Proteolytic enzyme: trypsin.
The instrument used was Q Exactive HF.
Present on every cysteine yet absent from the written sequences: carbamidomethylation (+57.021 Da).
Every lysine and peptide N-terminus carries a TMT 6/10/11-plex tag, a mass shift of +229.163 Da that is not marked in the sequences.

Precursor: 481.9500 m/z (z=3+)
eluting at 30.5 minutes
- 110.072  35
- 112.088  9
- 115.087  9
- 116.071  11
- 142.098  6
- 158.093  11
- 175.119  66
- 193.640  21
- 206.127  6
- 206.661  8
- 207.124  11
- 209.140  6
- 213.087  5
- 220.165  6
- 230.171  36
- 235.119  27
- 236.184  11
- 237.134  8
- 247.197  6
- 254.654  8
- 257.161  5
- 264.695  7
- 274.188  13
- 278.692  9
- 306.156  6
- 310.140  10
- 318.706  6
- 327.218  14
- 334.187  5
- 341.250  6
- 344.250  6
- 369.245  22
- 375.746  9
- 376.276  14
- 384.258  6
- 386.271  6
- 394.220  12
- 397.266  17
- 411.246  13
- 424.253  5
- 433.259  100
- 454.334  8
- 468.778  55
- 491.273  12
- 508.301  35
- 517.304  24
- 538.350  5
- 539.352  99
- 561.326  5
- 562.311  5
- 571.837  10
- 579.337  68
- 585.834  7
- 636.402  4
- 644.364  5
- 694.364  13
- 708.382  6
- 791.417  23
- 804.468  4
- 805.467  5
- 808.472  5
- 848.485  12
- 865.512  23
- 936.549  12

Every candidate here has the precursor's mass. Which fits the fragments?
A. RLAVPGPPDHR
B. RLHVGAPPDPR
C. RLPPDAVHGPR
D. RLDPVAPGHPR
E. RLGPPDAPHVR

(E)
Counting the matched b and y ions gives 3 for A, 5 for B, 4 for C, 3 for D and 20 for E.

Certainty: 90%
Peaks accounted for:
433.26 b6²⁺
539.35 b3-NH3
579.34 y5
175.12 y1
468.78 b7²⁺
230.17 intact tag
508.30 y4
110.07 imm. H
235.12 int(PH)
517.30 b8²⁺
865.51 b6
791.42 y7
193.64 b1²⁺
327.22 b4²⁺
411.25 y3
694.36 y6
274.19 y2
848.49 b6-NH3
394.22 y3-NH3
936.55 b7
491.27 y4-NH3
158.09 y1-NH3
207.12 int(PH-CO)
310.14 int(PPD)
112.09 imm. R-NH3
375.75 b5²⁺
278.69 b3²⁺
237.13 int(HV)
254.65 y4²⁺
585.83 b9²⁺
306.16 int(APH)
209.14 int(HV-CO)
386.27 b1
206.13 y3²⁺
318.71 b4-NH3²⁺
424.25 b6-H2O²⁺
213.09 int(PD)
562.31 y5-NH3
334.19 int(PHV)
257.16 y2-NH3
636.40 b4-NH3